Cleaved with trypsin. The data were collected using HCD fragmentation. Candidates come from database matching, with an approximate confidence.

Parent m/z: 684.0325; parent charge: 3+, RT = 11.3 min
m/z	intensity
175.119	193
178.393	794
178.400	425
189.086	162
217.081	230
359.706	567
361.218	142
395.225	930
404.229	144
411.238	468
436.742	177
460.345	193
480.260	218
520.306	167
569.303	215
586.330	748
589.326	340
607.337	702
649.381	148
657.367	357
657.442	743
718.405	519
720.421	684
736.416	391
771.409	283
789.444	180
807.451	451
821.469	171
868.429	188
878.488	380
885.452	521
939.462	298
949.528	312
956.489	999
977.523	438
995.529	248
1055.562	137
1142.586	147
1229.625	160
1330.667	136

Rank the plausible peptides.
(+304.21)-SQSLTSSVANNAPQSVR
Confidence: 99%

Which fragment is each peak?
175.119 -> y1 | 361.218 -> y3 | 586.330 -> y5 | 657.367 -> y6 | 771.409 -> y7 | 885.452 -> y8 | 956.489 -> y9 | 1055.562 -> y10 | 1142.586 -> y11 | 1229.625 -> y12 | 1330.667 -> y13 | 520.306 -> b2 | 607.337 -> b3 | 720.421 -> b4 | 821.469 -> b5 | 995.529 -> b7 | 569.303 -> y5-NH3 | 868.429 -> y8-NH3 | 939.462 -> y9-NH3 | 589.326 -> b3-H2O | 977.523 -> b7-H2O | 189.086 -> internal TS